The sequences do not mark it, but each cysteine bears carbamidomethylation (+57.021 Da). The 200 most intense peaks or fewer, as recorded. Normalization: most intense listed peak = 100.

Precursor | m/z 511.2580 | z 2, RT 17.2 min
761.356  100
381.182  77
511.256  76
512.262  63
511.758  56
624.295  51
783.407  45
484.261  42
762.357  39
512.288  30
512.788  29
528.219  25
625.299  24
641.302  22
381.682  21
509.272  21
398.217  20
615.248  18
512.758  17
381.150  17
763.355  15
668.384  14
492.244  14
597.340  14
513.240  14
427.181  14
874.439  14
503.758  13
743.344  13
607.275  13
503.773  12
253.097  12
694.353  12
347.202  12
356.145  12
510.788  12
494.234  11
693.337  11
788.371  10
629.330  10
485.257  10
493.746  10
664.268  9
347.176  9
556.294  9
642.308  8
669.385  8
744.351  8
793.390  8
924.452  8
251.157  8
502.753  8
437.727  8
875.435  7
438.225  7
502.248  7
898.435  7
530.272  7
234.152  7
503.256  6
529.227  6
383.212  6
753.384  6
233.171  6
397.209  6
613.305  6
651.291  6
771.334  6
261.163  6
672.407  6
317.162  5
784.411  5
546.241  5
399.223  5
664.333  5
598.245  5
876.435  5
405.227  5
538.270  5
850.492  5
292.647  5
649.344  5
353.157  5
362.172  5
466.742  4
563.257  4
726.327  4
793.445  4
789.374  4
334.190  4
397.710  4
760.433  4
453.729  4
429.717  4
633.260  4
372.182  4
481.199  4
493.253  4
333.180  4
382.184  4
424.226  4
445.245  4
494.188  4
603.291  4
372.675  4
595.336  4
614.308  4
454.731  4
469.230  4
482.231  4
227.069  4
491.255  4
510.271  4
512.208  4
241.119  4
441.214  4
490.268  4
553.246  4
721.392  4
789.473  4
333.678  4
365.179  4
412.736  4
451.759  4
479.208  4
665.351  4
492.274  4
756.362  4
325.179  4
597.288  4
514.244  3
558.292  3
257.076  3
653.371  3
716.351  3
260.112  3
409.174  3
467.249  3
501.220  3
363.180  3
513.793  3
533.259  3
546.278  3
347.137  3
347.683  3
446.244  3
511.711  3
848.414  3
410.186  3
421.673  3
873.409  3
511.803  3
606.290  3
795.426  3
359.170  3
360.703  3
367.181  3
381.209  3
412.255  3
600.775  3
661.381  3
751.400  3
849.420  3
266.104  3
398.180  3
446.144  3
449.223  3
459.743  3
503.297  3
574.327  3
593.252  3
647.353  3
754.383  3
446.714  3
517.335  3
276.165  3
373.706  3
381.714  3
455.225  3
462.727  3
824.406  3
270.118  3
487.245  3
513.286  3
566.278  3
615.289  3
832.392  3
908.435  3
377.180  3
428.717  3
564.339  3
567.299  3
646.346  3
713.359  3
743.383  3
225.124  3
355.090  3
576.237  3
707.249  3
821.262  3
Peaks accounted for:
ion	m/z
y3 +FSK	381.209
y4 +Q	509.272
y5 +D	624.295
y6 +H	761.356
y6²⁺	381.182
y7 +L	874.439
y7²⁺	437.727
b3 +FLH	398.217
b4 +D	513.240
b5 +Q	641.302
b6 +F	788.371
y4-H2O	491.255
y4-NH3	492.244
y5-H2O	606.290
y5-NH3	607.275
y6-H2O	743.344
y7-H2O²⁺	428.717
a5	613.305
p-H2O²⁺	502.248
p²⁺	511.256
internal-HDQ	381.150
internal-LHDQ	494.234
internal-HDQF	528.219
y6²⁺ iso1	381.682
y6²⁺ iso2	382.184
b3 iso1	399.223
y7²⁺ iso1	438.225
p-H2O²⁺ iso1	502.753
p-H2O²⁺ iso2	503.256
y4 iso1	510.271
p²⁺ iso1	511.758
p²⁺ iso2	512.262
b4 iso1	514.244
internal-HDQF iso1	529.227
a5 iso1	614.308
y5 iso1	625.299
b5 iso1	642.308
y6-H2O iso1	744.351
y6 iso1	762.357
y6 iso2	763.355
b6 iso1	789.374
y7 iso1	875.435
y7 iso2	876.435
Proposed sequence: FLHDQFSK (0.99)
PTMs: none; Chemical formula: C48H68N12O13; Backbone bonds with an ion: 6 of 7; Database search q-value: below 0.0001; Measured neutral mass: 1020.501 Da; Order not fixed by the main ion series: S7-K8

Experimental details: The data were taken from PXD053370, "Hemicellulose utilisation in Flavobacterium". The origin of the sample is Flavobacterium sp. F52. Cultures harvested at mid-late growth, lysed by boiling in LDS buffer, single SDS-PAGE gel band excised, reduced/alkylated, trypsin digested; nanoLC-ESI-MS/MS on Orbitrap Fusion, 60 min gradient, 25 cm column; MaxQuant LFQ. The proteins were cleaved with trypsin. The experiment used Orbitrap Fusion as its mass spectrometer.